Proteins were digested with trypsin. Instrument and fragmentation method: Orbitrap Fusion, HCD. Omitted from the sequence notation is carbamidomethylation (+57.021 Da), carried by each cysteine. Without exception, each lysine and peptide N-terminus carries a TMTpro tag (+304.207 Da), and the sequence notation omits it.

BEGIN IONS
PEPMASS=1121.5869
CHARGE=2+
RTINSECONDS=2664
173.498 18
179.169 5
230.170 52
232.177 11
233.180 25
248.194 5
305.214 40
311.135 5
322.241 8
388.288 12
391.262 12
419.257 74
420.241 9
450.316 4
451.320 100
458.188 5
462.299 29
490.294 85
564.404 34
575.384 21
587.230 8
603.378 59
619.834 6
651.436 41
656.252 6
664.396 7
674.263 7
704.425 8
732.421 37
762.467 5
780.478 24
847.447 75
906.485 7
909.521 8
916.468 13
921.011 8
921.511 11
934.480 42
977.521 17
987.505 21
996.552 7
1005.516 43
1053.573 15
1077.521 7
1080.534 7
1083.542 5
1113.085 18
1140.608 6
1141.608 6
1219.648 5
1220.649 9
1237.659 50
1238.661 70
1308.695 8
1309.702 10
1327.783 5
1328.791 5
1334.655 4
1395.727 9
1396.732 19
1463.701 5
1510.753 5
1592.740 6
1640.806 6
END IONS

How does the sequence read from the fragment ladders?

From precursor m/z 1121.5869 and charge 2+, the neutral mass comes to 2241.159 Da.

y series, read from the C-terminus, beginning at water plus a proton (19.018):
y1 451.320: +432.302 = K(+304.21)
y2 564.404: +113.084 = L/I
y3 651.436: +87.032 = S
y4 780.478: +129.042 = E
y5 909.521: +129.043 = E
y6 996.552: +87.031 = S
y7 1053.573: +57.021 = G
y8 1140.608: +87.035 = S
y9 1237.659: +97.051 = P
y10 1308.695: +71.036 = A
y11 1395.727: +87.032 = S
y12 1510.753: +115.026 = D
End of the y ladder to MH+: 731.41 = an unassigned stretch

From the N-terminus, the b series, with one proton (1.007) as its origin:
b1 419.257: +418.250 = N with the terminal +304.21
b2 490.294: +71.037 = A
b3 603.378: +113.084 = L/I
b4 732.421: +129.043 = E
b5 847.447: +115.026 = D
b6 934.480: +87.033 = S
b7 1005.516: +71.036 = A

Matched to NALEDSAPSGSEESLK, 2241.162 Da calc. These steps cannot tell L from I.

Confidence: near certain
Peak labels: 305.21 -> whole tag | 391.26 -> a1 | 419.26 -> b1 | 451.32 -> y1 | 458.19 -> internal PSGSE | 462.30 -> a2 | 490.29 -> b2 | 564.40 -> y2 | 575.38 -> a3 | 587.23 -> internal PSGSEE | 603.38 -> b3 | 651.44 -> y3 | 704.43 -> a4 | 732.42 -> b4 | 762.47 -> y4-H2O | 780.48 -> y4 | 847.45 -> b5 | 906.49 -> a6 | 909.52 -> y5 | 916.47 -> b6-H2O | 934.48 -> b6 | 977.52 -> a7 | 987.51 -> b7-H2O | 996.55 -> y6 | 1005.52 -> b7 | 1053.57 -> y7 | 1140.61 -> y8 | 1141.61 -> y8 13C | 1219.65 -> y9-H2O | 1237.66 -> y9 | 1238.66 -> y9 13C | 1308.70 -> y10 | 1309.70 -> y10 13C | 1395.73 -> y11 | 1510.75 -> y12